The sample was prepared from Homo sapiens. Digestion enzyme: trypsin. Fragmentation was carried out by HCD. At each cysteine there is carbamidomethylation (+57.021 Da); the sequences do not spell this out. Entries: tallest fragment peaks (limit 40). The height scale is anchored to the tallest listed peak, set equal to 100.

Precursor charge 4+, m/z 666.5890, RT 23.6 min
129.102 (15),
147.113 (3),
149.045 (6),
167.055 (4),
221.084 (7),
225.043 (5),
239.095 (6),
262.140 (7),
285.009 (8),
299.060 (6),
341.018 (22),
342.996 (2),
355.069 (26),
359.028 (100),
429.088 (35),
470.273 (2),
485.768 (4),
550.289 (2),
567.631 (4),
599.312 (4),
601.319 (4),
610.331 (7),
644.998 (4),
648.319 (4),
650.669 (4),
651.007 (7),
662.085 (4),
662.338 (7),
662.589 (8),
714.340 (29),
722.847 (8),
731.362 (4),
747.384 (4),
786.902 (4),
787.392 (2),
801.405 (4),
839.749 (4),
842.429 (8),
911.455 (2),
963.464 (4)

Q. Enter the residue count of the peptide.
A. Number of residues: 22.

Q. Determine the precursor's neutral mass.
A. 2662.327 Da, where the mass equals 4 times (m/z − 1.00728).

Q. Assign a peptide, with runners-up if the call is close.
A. ARIEEDKKETEDKKTDVKEEDK (confidence 0.99)

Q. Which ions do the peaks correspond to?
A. y1 +K 147.113, y2 +D 262.140, y5 +KEE 648.319, y6 +V 747.384, y8 +TD 963.464, y10 2+ +KK 610.331, y15 2+ 911.455, y16 3+ +K 650.669, b4 470.273, b5 +E 599.312, b6 +D 714.340, b7 +K 842.429, b8 2+ +K 485.768, b9 2+ +E 550.289, b12 2+ +TED 722.847, b13 2+ +K 786.902, b14 3+ +K 567.631, b15 3+ +T 601.319, b20 3+ 801.405, b21 3+ +D 839.749, y1-H2O 129.102, precursor-H2O 4+ 662.085, precursor-NH3 4+ 662.338, y16 3+ M+1 651.007, precursor-NH3 4+ M+1 662.589